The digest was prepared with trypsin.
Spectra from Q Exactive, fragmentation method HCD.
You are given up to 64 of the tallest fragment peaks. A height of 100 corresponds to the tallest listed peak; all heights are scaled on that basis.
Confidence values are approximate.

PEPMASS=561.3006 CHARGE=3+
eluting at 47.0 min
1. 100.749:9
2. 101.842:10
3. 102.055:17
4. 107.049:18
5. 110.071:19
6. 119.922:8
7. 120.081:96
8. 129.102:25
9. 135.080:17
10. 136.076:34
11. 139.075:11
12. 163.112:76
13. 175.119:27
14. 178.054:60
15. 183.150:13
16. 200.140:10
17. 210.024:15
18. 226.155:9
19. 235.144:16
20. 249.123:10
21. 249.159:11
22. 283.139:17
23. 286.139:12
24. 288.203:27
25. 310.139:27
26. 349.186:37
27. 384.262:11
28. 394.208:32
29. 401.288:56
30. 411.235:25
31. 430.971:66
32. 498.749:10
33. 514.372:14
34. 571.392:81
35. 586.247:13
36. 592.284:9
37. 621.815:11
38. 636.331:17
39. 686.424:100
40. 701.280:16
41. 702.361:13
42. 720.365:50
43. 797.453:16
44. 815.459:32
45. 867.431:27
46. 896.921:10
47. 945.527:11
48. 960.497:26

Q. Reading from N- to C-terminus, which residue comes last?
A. R, arginine.

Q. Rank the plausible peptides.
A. KPGQPPDFEDGLILR, probability 99%

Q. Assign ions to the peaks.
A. 686.424 -> y6; 120.081 -> imm F; 571.392 -> y5; 401.288 -> y3; 720.365 -> b7; 815.459 -> y7; 394.208 -> b4-NH3; 288.203 -> y2; 867.431 -> b8; 310.139 -> PPD internal; 175.119 -> y1; 411.235 -> b4; 283.139 -> PGQ internal; 636.331 -> y11 2+; 102.055 -> imm E; 701.280 -> PPDFED internal; 797.453 -> y7-H2O; 514.372 -> y4; 586.247 -> PPDFE internal; 702.361 -> b7-H2O; 286.139 -> DGL internal; 384.262 -> y3-NH3; 498.749 -> b9 2+; 226.155 -> b2

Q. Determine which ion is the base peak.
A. For m/z 686.424, the assignment is y6: the last 6 residues (DGLILR), charge 1+.

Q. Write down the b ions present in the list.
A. b2, b4, b7, b8 and b9.

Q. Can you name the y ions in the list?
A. y1, y2, y3, y4, y5, y6, y7 and y11.